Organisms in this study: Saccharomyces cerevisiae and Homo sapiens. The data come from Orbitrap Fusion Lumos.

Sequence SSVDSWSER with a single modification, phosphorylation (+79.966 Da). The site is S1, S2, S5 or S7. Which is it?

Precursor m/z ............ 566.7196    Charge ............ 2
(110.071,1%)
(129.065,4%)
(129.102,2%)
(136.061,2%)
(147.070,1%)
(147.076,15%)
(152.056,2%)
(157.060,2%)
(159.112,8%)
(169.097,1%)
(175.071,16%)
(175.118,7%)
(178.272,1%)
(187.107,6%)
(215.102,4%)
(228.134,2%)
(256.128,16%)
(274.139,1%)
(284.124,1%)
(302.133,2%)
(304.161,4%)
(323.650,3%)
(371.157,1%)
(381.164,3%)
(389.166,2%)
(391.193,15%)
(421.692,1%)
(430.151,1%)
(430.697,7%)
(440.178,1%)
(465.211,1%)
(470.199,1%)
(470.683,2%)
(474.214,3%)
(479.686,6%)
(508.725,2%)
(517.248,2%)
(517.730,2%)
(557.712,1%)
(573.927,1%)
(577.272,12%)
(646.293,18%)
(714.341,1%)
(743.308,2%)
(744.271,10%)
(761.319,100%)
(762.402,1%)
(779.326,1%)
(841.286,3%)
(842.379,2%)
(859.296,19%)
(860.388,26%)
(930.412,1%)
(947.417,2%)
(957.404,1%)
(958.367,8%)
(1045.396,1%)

The modified residue is S5: SSVDS[Phospho]WSER. Localization to S5 is in line with y3 at 391.193 and y4 at 577.272; localization to S7 is not. ion(s): b2 at 175.071, y5 at 744.271 and y6 at 859.296 | fits: S5 | does not fit: S2. A fit to b2 at 175.071, y5 at 744.271 and y6 at 859.296 is obtained with S5 and not with S1.

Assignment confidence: 99%
Interpreted peaks: 761.319 = y6-H3PO4, 860.388 = y7-H3PO4, 859.296 = y6, 646.293 = y5-H3PO4, 175.071 = b2, 256.128 = b3-H2O, 147.076 = a2, 391.193 = y3, 577.272 = y4, 744.271 = y5, 958.367 = y7, 159.112 = internal SV-CO, 430.697 = y7-H3PO4(2+), 175.118 = y1, 479.686 = y7(2+), 187.107 = internal SV, 304.161 = y2, 215.102 = internal VD, 323.650 = y5-H3PO4(2+), 381.164 = y6-H3PO4(2+), 841.286 = y6-H2O, 474.214 = y8-H3PO4(2+), 947.417 = y8-H3PO4, 157.060 = b2-H2O, 517.730 = prec-H3PO4(2+), 389.166 = b4, 302.133 = internal SVD, 470.683 = y7-H2O(2+), 169.097 = internal SV-H2O, 1045.396 = y8, 557.712 = prec-H2O(2+), 274.139 = b3, 284.124 = internal SVD-H2O, 371.157 = b4-H2O, 430.151 = y6(2+)